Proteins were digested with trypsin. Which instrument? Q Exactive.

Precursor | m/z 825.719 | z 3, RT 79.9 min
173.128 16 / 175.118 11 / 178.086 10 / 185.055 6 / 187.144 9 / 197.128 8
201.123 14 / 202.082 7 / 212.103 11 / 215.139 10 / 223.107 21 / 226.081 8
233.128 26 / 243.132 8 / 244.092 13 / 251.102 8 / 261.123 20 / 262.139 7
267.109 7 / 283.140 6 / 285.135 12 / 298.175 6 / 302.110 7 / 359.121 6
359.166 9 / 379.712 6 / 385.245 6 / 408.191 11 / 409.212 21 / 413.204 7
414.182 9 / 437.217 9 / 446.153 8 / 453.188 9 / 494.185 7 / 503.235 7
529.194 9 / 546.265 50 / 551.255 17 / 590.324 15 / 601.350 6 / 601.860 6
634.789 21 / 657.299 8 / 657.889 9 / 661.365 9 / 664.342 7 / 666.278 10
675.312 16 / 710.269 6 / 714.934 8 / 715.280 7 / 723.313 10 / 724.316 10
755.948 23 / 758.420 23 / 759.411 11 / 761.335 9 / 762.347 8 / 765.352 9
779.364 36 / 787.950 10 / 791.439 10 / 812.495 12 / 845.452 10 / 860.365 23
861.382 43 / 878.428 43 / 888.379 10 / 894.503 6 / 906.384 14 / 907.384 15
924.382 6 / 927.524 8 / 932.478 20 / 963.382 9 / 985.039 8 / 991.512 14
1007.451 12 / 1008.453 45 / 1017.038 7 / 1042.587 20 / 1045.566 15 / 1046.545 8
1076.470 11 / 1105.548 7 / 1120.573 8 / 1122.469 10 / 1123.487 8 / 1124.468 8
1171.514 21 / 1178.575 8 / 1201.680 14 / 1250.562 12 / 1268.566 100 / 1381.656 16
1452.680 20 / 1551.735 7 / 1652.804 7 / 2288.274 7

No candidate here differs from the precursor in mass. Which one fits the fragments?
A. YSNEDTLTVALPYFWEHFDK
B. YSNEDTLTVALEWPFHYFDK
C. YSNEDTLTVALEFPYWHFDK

Answer: A
b and y ions matched: 17 for A, 12 for B and 13 for C.

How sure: 0.99
Annotated peaks: 223.107 = a2, 251.102 = b2, 262.139 = y2, 359.121 = internal NED, 385.245 = internal LTVA, 408.191 = internal PYF, 409.212 = y3, 446.153 = internal SNED, 453.188 = internal WEH, 494.185 = b4, 546.265 = y4, 634.789 = y9(2+), 657.299 = y5-18, 675.312 = y5, 710.269 = b6, 723.313 = internal PYFWE, 860.365 = internal PYFWEH, 861.382 = y6, 906.384 = b8-18, 907.384 = b8-18 isotope, 924.382 = b8, 1008.453 = y7, 1076.470 = b10-18, 1171.514 = y8, 1250.562 = y9-18, 1268.566 = y9, 1381.656 = y10, 1452.680 = y11, 1551.735 = y12, 1652.804 = y13